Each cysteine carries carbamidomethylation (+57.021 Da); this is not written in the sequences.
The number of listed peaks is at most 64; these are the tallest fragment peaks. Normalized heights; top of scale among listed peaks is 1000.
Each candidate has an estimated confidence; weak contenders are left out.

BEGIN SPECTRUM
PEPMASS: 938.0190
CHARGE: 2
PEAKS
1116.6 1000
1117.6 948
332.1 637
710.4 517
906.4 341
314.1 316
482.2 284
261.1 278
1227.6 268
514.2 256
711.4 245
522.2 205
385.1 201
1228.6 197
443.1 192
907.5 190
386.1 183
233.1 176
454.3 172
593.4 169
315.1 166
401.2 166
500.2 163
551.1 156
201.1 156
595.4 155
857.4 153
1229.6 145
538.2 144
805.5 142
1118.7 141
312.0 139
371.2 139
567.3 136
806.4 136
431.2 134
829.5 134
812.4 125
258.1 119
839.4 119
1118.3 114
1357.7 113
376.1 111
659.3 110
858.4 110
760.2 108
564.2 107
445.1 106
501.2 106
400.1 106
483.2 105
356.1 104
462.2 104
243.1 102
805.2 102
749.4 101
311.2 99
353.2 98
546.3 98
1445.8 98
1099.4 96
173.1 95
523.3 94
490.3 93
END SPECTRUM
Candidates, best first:
#1 EMAVSLQPLTGLLDFIK (99%)
Mods: none; Precursor mass error: +0.6 ppm; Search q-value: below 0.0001; Neutral mass: 1874.023 Da; Order taken from the database: E1-M2, L6-Q7, P8-L9, G11-L13, D14-K17
Matched peaks:
  233.1 a2
  243.1 y2-17 or b2-18
  261.1 b2
  314.1 b3-18
  332.1 b3
  431.2 b4
  500.2 b5-18
  522.2 y4
  523.3 y4 M+1
  805.5 y7
  839.4 b8-17
  906.4 y8
  907.5 y8 M+1
  1116.6 y10
  1227.6 y11-17
  1228.6 y11-17 M+1
  1357.7 y12

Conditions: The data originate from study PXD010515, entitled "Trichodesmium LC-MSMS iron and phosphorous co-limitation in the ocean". The analysed material came from Trichodesmium erythraeum IMS101. Sample conditions: strain: IMS101. Enzyme: trypsin. Instrument | Orbitrap Fusion. Fragment m/z values are accurate only to about 0.5.